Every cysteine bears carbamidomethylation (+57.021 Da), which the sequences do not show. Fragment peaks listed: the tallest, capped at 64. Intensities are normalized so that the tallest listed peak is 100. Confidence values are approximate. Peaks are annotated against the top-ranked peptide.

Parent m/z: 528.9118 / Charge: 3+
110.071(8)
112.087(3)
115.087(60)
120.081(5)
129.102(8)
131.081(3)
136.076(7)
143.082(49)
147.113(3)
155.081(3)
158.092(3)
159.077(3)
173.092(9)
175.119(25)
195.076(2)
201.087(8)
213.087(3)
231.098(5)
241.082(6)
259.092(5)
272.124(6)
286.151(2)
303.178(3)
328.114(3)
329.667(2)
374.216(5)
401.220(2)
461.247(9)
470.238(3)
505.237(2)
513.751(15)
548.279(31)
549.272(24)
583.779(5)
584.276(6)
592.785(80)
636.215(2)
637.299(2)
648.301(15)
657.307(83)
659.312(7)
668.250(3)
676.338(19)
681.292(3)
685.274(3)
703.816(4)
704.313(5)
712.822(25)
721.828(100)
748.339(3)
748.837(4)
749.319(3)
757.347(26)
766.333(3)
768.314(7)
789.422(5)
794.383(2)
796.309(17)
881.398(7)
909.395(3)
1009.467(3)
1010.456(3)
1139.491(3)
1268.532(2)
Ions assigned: none
Candidate: unassigned
Measured neutral mass: 1583.714 Da

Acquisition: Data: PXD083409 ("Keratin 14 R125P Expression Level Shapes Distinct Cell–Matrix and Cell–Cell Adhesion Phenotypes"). Species: Homo sapiens. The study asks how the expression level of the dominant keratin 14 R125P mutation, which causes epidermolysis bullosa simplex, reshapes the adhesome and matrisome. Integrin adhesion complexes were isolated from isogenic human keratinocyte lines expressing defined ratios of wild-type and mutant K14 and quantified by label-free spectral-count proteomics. Conditions of this sample: material: integrin adhesion complexes from keratinocytes; time: 72 h culture; extract: DTBP-crosslinked integrin adhesion complex isolation, in-gel trypsin digestion. Digestion enzyme: trypsin. Instrument for these spectra: Q Exactive HF.